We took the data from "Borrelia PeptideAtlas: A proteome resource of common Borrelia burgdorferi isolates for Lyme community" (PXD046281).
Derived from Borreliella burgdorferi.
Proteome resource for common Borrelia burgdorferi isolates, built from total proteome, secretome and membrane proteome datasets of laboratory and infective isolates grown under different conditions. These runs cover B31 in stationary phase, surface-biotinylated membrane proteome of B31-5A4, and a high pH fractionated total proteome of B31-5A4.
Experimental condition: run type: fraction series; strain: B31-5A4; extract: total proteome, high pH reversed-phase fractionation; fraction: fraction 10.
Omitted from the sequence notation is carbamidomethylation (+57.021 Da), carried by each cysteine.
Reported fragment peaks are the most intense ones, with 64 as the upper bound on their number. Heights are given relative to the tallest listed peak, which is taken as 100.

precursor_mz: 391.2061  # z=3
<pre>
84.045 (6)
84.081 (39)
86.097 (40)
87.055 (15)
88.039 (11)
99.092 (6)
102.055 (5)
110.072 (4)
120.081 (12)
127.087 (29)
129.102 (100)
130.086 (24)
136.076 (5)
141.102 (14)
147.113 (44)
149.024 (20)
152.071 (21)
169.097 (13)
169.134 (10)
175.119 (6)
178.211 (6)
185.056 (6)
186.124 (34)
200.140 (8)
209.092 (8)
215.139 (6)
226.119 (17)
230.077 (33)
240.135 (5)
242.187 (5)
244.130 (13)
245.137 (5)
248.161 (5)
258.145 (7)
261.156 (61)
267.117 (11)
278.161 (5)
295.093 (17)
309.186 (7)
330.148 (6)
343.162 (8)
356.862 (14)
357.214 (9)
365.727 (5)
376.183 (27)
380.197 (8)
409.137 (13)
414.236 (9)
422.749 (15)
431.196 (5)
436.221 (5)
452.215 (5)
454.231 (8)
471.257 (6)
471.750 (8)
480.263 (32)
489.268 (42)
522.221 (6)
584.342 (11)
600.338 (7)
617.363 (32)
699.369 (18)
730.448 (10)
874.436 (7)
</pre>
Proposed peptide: [+42.0106]-LVSFKIT[+79.9663]NK (prob. 0.75); [+42.0106]-LVS[+79.9663]FKITNK (prob. 0.20)
The peaks do not settle the modification site.
Precursor neutral mass: 1170.596 Da
Ion assignments for the leading candidate:
84.081,Imm-K-NH3
86.097,Imm-L/I
87.055,Imm-N
120.081,Imm-F
129.102,y1-H2O
130.086,y1-NH3
147.113,y1
244.130,y2-NH3
245.137,y2-NH3 M+1
261.156,y2
309.186,b5 2+
357.214,b6-NH3 2+
365.727,b6 2+
471.257,b4-H2O
489.268,b4
600.338,b5-NH3
617.363,b5
730.448,b6